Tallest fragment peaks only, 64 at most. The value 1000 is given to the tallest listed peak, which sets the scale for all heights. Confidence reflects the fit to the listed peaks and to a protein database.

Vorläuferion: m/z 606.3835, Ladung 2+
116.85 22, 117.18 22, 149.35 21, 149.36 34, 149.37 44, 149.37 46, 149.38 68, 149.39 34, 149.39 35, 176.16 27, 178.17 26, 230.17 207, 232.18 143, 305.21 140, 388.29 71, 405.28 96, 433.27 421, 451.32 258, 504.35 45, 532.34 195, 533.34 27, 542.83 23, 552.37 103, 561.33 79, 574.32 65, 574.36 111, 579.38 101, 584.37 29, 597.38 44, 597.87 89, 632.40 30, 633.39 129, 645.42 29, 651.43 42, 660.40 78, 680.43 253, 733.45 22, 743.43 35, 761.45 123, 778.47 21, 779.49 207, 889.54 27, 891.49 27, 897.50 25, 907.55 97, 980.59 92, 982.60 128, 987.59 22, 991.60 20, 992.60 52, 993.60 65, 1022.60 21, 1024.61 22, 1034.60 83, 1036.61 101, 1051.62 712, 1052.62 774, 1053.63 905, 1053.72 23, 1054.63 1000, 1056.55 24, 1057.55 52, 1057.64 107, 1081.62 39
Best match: (+304.21)-GAVTGAK(+304.21)
Conf.: fair
Ions assigned:
ion	m/z
tag ion	305.21
a2+	405.28
b2+	433.27
y1+	451.32
a3+	504.35
b3+	532.34
y3+	579.38
parent-H2O++	597.38
parent-NH3++	597.87
b4+	633.39
y4+	680.43
a6+	733.45
b6-H2O+	743.43
b6+	761.45
y5+	779.49

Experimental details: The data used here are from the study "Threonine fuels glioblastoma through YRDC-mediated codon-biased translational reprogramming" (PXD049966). This one is from Homo sapiens. The sample: strain: GSC456; material: glioblastoma stem cells; health: glioblastoma; fraction: 04. Peptides were produced with trypsin as the protease. Measured on Orbitrap Fusion Lumos (HCD).